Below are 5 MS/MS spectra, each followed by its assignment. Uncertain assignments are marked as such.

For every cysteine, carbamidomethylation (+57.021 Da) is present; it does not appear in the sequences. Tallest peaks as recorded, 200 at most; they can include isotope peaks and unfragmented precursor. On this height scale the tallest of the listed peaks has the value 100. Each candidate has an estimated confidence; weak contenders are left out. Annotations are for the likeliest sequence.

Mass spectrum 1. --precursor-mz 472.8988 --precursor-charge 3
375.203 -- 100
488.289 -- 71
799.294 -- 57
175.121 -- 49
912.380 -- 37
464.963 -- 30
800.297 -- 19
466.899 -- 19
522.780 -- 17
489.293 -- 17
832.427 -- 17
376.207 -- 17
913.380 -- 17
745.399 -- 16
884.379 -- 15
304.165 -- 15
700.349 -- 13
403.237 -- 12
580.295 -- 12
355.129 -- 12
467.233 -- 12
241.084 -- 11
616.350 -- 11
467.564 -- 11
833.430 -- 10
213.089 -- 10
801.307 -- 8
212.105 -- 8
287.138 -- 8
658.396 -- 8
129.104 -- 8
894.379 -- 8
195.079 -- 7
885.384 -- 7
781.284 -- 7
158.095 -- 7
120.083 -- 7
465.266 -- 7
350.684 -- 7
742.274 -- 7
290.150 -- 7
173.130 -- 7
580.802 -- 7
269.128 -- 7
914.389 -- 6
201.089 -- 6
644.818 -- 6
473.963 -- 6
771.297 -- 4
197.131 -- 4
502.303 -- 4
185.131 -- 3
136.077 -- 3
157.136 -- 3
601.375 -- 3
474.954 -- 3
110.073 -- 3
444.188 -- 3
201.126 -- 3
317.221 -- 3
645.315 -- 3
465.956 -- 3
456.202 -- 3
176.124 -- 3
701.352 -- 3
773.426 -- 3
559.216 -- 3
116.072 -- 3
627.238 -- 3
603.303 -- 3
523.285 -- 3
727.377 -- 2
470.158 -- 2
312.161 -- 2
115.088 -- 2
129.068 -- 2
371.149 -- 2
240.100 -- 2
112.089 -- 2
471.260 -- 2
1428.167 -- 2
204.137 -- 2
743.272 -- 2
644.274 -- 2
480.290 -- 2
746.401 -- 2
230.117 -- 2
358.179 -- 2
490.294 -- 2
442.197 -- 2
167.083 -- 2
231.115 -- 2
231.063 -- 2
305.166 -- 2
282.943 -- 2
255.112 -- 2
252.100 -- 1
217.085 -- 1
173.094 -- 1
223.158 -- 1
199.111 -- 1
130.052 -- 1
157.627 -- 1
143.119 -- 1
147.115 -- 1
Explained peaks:
R-NH3 immonium	112.089
int LA-CO	157.136
y1-NH3	158.095
int AE-CO	173.094
y1	175.121
y1 M+1	176.124
int LA	185.131
int AE	201.089
a2	230.117
int DD	231.063
b2-H2O	240.100
b2-NH3	241.084
y2-NH3	287.138
y2	304.165
y2 M+1	305.166
b3-H2O	355.129
y3-NH3	358.179
b6-H2O 2+	371.149
y3	375.203
y3 M+1	376.207
int DRDG	444.188
b8-H2O 2+	456.202
y8 2+	465.266
p-H2O 3+	466.899
p-H2O 3+ M+1	467.233
p-H2O 3+ M+2	467.564
b4-H2O	470.158
y4-NH3	471.260
y4	488.289
y4 M+1	489.293
y4 M+2	490.294
y9 2+	522.780
y9 2+ M+1	523.285
y10 2+	580.295
y10 2+ M+1	580.802
y5	601.375
b5	644.274
y11 2+	644.818
y11 2+ M+1	645.315
y6	658.396
b6-NH3	742.274
b6-NH3 M+1	743.272
y7	773.426
b7-NH3	799.294
b7-NH3 M+1	800.297
b7-NH3 M+2	801.307
b8-NH3	912.380
b8-NH3 M+1	913.380
b8-NH3 M+2	914.389
Sequence: QEDDRDGLLAER, 99%

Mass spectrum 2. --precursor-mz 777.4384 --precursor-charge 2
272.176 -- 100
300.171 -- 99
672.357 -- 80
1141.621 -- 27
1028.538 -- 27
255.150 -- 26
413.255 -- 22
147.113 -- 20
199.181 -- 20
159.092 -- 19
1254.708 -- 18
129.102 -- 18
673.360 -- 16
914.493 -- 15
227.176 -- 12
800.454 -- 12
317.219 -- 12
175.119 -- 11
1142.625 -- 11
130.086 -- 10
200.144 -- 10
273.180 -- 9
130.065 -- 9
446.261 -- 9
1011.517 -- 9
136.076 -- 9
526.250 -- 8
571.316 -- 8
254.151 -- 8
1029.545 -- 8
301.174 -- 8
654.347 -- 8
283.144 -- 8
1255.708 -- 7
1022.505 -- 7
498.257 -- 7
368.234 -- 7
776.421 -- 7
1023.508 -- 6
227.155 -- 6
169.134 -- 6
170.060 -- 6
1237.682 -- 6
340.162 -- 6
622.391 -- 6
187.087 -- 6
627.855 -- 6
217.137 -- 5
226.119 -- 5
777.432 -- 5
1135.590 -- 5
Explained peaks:
y1-H2O	129.102
y1-NH3	130.086
y1	147.113
W immonium	159.092
int LI-CO	199.181
int LI	227.176
a2	272.176
a2 M+1	273.180
b2	300.171
b2 M+1	301.174
y3	317.219
b3	413.255
y4	446.261
int PEEGL	526.250
y10 2+	571.316
y11 2+	627.855
y6-H2O	654.347
y6	672.357
y6 M+1	673.360
y7	800.454
y8	914.493
y9-NH3	1011.517
y9	1028.538
y9 M+1	1029.545
y10	1141.621
y10 M+1	1142.625
y11	1254.708
y11 M+1	1255.708
Sequence: WLIINNKPEEGLK, 99%

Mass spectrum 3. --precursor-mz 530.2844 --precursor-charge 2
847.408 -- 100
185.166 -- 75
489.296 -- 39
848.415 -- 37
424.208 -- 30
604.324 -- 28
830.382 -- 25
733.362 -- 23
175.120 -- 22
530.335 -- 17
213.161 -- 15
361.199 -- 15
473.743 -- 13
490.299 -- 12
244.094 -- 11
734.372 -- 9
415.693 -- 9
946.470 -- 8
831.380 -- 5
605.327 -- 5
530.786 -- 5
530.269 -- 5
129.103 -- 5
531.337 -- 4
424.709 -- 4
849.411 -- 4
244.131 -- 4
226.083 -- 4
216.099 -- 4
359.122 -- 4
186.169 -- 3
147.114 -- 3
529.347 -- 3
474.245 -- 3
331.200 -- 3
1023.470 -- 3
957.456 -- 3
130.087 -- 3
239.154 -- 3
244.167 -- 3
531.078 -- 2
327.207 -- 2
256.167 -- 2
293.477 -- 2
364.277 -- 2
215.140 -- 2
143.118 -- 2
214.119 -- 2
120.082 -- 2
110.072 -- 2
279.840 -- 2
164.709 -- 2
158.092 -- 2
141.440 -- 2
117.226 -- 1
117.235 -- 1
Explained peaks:
y1-NH3	158.092
y1	175.120
a2	185.166
a2 M+1	186.169
b2	213.161
int VN	214.119
int NE-CO	216.099
int NE-H2O	226.083
int NE	244.094
int DK	244.131
b3	327.207
int NED	359.122
y2	361.199
y6-NH3 2+	415.693
y6 2+	424.208
y6 2+ M+1	424.709
y7 2+	473.743
y7 2+ M+1	474.245
y3	489.296
y3 M+1	490.299
y4	604.324
y4 M+1	605.327
y5	733.362
y5 M+1	734.372
y6-NH3	830.382
y6-NH3 M+1	831.380
y6	847.408
y6 M+1	848.415
y7	946.470
Sequence: LVNEDKWR, 99%

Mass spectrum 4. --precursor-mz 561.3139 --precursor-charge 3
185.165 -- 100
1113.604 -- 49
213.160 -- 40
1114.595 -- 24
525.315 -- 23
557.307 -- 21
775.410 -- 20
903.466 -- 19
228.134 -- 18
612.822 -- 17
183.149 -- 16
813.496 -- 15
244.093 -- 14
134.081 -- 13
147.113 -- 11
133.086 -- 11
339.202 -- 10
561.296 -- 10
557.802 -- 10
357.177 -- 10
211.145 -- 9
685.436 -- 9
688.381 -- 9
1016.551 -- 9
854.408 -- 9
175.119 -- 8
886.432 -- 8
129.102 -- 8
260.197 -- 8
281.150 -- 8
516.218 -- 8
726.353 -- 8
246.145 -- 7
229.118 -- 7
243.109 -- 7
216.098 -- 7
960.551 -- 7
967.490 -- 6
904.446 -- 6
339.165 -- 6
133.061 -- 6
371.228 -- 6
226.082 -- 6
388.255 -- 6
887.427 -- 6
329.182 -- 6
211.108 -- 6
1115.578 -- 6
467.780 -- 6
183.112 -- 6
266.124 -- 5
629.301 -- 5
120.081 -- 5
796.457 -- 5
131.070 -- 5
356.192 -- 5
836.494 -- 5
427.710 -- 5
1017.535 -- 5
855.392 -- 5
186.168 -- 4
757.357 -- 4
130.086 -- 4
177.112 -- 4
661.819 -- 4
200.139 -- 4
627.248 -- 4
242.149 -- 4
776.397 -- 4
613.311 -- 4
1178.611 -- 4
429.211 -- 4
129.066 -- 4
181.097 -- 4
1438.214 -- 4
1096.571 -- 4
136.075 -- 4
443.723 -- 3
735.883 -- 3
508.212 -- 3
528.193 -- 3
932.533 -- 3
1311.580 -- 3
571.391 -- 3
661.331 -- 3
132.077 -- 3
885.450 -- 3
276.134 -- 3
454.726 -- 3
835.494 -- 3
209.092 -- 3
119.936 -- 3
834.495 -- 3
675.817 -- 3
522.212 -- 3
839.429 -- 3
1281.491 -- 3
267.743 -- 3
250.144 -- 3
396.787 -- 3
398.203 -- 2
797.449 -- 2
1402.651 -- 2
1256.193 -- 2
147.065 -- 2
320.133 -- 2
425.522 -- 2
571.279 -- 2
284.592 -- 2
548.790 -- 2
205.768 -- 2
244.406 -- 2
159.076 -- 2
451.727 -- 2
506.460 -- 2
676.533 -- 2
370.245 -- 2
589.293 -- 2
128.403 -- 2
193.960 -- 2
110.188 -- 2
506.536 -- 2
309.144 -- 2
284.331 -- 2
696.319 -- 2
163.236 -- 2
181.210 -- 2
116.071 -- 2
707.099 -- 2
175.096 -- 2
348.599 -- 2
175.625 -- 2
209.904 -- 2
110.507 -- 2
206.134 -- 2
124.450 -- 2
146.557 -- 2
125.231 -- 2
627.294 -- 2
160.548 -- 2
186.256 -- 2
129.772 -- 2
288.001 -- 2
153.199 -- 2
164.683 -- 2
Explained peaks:
y1-H2O	129.102
y1-NH3	130.086
Y immonium	136.075
y1	147.113
int PL-CO	183.149
a2	185.165
a2 M+1	186.168
int PL	211.145
b2	213.160
int QS	216.098
int LN(deam)	229.118
int LQ	242.149
int N(deam)Q	244.093
y2	260.197
int HQ	266.124
int LQS	329.182
int QPL	339.202
int LN(deam)Q	357.177
y3-H2O	370.245
y3-NH3	371.228
y3	388.255
y7-NH3 2+	443.723
int QSYH	516.218
y4	525.315
y9-NH3 2+	548.790
y9 2+	557.307
y10-NH3 2+	612.822
y5	688.381
int PLQSYH	726.353
y6	775.410
y7-H2O	885.450
y7	903.466
y8	1016.551
y9-NH3	1096.571
y9	1113.604
Sequence: LVLN(deam)QPLQSYHQLK, 60% / LVLNQ(deam)PLQSYHQLK, 40%
The peaks do not settle the modification site.

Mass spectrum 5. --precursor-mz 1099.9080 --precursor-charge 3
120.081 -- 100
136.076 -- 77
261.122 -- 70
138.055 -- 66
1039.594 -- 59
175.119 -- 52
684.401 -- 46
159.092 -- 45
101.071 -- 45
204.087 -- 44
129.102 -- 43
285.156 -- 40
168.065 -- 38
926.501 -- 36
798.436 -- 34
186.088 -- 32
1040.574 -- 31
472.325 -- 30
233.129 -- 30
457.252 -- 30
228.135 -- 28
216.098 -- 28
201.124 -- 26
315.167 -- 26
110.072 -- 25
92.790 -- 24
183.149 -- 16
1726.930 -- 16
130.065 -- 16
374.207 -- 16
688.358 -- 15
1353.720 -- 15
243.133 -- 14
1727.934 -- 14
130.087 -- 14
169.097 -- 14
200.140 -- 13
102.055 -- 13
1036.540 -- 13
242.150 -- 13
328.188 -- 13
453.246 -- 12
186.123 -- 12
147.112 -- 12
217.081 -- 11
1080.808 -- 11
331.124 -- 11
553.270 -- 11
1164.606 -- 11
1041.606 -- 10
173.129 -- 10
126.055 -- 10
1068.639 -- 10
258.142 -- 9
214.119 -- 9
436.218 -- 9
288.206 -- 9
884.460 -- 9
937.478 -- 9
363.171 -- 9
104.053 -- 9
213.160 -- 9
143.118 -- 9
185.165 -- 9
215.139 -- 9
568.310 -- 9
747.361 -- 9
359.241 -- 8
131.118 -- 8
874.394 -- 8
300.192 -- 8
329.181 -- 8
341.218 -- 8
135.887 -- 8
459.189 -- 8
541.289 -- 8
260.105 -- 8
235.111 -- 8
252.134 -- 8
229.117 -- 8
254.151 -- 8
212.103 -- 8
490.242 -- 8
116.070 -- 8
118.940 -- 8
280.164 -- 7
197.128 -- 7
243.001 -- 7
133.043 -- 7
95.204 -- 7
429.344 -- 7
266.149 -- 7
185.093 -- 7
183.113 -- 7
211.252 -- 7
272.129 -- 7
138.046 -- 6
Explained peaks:
Q immonium	101.071
E immonium	102.055
C(cam) immonium	133.043
Y immonium	136.076
y1	175.119
b2	186.088
b3	285.156
y2	288.206
int VLS	300.192
int TNV	315.167
int ITN	329.181
int QVL	341.218
y3	359.241
int IPY	374.207
int LQNP	453.246
y4	472.325
y6	684.401
y7	798.436
y8	926.501
y9	1039.594
y15	1726.930
y15 M+1	1727.934
Sequence: GQVLSVCVEEEN(deam)IIPYITNVLQNPDLALR, 55% / GQVLSVCVEEENIIPYITNVLQNPDLALR picked at isotope +1, 25% / something unlisted, 20%
Deamidation and a 13C precursor both add about 1 Da.

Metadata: In terms of species, the sample is from Homo sapiens. Enzymatic digestion was performed using trypsin. Ion dissociation was performed by HCD.